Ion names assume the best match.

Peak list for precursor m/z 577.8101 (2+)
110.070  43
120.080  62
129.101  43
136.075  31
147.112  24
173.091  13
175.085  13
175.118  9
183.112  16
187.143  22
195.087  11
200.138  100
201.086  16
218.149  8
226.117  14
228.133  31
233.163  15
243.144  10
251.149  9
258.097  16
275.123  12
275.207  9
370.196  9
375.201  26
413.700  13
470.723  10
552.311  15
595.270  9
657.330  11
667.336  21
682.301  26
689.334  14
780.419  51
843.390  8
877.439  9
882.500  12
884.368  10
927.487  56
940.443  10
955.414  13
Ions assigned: 120.080 immonium F | 129.101 y1-H2O | 136.075 immonium Y | 147.112 y1 | 200.138 a2 | 228.133 b2 | 243.144 internal NK | 275.207 y2 | 375.201 b3 | 552.311 y4 | 667.336 y5 | 780.419 y6 | 927.487 y7
Likeliest peptide: NLFLDYNKK
Estimated probability: 0.99
Other contenders: n/a
Modified residues: none
Molecular formula: C54H83N13O15
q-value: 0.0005
Protein match: Nicotinate-nucleotide--dimethylbenzimidazole phosphoribosyltransferase (cobT, A5FNU1)
Residues: 62-70
Observed mass: 1153.606 Da
Order taken from the database: N1-L2, Y6-N7

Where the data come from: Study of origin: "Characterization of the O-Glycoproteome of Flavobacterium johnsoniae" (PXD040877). The specimen is from Flavobacterium johnsoniae UW101. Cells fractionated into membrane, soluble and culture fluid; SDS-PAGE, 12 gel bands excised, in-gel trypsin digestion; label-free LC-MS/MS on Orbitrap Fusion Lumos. Sample conditions: strain: UW101; material: soluble fraction; extract: SDS-PAGE gel bands, trypsin digest. The protein sample was treated with trypsin for digestion. Source instrument: Orbitrap Fusion Lumos.